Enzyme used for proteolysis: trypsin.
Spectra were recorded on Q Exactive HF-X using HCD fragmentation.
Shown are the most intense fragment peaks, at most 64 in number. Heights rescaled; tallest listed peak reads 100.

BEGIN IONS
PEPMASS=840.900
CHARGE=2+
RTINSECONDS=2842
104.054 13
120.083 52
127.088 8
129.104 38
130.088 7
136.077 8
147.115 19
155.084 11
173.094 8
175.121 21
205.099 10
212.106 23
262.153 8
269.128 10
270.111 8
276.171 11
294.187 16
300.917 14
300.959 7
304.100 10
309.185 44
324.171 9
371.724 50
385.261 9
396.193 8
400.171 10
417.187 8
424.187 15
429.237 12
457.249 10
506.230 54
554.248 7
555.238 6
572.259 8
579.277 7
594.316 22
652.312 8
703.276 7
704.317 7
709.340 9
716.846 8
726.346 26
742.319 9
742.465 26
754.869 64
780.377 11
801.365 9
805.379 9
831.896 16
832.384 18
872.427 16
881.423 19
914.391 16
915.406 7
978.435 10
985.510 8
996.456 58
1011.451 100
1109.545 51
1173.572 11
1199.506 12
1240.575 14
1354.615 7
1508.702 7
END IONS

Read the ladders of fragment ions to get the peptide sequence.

The precursor has m/z 840.900 and charge 2+, which gives a neutral mass of 1679.785 Da.

The y-ion series, read from the C-terminus, with a start of 19.018 (water plus a proton):
y1 147.115: +128.097 = K
y2 294.187: +147.072 = F
y3 457.249: +163.062 = Y
y4 594.316: +137.067 = H
y5 709.340: +115.024 = D
y6 780.377: +71.037 = A
y7 881.423: +101.046 = T
y8 996.456: +115.033 = D
y9 1109.545: +113.089 = L/I
y10 1240.575: +131.030 = M
y11 1354.615: +114.040 = N
y13 1508.702: +154.087 = tentatively G + P, order unknown
End of the y ladder to MH+: 172.09 = tentatively A + T, order unknown

b ions in order from the N-terminus, measured from a proton (1.007):
b2 173.094: +172.087 = tentatively A + T, order unknown
b ion 572.259: +399.165 = a gap, not read here

What the steps support is [gap 172.087][gap 154.087]NMLDTADHYFK; they leave the rest open. Read L as L or I.

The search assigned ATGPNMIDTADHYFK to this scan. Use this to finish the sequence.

AT accounts for the 172.087 gap (calc. 172.085).
GP accounts for the 154.087 gap (calc. 154.074).
Calculated mass 1679.761 Da; observed 1679.785 Da.

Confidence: 99%
Explained peaks: y1 at 147.115, y2 at 294.187, y3 at 457.249, y4 at 594.316, y5 at 709.340, y6 at 780.377, y7 at 881.423, y8 at 996.456, y9 at 1109.545, y10 at 1240.575, y11 at 1354.615, y12(2+) at 726.346, y13 at 1508.702, y14(2+) at 805.379, b2 at 173.094, b6 at 572.259, y1-H2O at 129.104, y1-NH3 at 130.088, y8-H2O at 978.435, b2-H2O at 155.084, b3-H2O at 212.106, b5-NH3 at 424.187, b6-H2O at 554.248, b6-NH3 at 555.238, precursor-H2O(2+) at 831.896, precursor-NH3(2+) at 832.384, internal GPN at 269.128, internal GPNM at 400.171, immonium M at 104.054, immonium F at 120.083, immonium Y at 136.077